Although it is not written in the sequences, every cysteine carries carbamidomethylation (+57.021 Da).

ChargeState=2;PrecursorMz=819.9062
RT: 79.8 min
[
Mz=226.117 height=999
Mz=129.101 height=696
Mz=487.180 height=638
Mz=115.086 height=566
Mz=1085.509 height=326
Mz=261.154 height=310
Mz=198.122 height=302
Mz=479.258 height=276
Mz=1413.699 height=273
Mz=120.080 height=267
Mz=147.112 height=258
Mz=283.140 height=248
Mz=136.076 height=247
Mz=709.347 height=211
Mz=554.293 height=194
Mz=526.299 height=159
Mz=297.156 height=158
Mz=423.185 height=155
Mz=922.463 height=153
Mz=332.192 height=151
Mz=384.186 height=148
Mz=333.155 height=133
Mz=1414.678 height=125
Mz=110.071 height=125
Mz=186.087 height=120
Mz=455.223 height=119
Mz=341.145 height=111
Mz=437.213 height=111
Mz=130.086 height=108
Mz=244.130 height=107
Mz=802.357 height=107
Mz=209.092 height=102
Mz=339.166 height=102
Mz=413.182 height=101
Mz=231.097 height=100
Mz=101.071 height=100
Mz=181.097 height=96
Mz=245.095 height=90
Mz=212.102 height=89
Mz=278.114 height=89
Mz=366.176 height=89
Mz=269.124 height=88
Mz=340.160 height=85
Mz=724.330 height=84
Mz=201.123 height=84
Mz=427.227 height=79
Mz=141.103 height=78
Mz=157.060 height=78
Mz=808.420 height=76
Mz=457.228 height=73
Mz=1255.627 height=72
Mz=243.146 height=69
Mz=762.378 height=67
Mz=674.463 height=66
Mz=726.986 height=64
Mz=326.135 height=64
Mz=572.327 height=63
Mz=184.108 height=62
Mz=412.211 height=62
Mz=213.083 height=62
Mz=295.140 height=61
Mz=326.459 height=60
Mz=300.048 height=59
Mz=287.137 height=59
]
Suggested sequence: PQGTAVYNVTEFANK - 0.99
Modified residues: none
Chemical formula: C73H111N19O24
Protein: Inosine-5'-monophosphate dehydrogenase (DASC09_019600, A0AAV5QJG9)
Protein positions: 345-359
Measured neutral mass: 1637.798 Da
Stretches of unproven order: P1-Q2, T10-E11
Annotation: Q immonium (101.071); F immonium (120.080); y1-18 (129.101); y1-17 (130.086); Y immonium (136.076); y1 (147.112); int. QG (186.087); a2 (198.122); int. VT (201.123); b2-17 (209.092); b2 (226.117); int. TE (231.097); y2-18 (243.146); y2-17 (244.130); y2 (261.154); int. YN (278.114); b3 (283.140); y3 (332.192); int. FAN (333.155); b4-18 (366.176); b4 (384.186); a5 (427.227); b5-18 (437.213); b5 (455.223); y4 (479.258); a6 (526.299); b6 (554.293); y6 (709.347); y14-18^2+ (762.378); y7 (808.420); y8 (922.463); y9 (1085.509); y11 (1255.627); y13 (1413.699)

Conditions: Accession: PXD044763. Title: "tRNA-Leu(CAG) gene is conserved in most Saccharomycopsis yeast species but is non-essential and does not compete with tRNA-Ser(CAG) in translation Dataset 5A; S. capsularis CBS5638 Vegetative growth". The material is from Saccharomycopsis capsularis. Cells scraped from YPD agar; Preomics iST lysis, LysC/trypsin digestion, with or without iST column fractionation; C18 nanoLC (60 or 180 min gradient) on Q Exactive, data-dependent top-12 HCD. The sample: strain: CBS5638; material: cells; time: 3 days (vegetative growth); medium: YPD agar. Digestion was done with trypsin. Fragmentation: HCD; instrument: Q Exactive.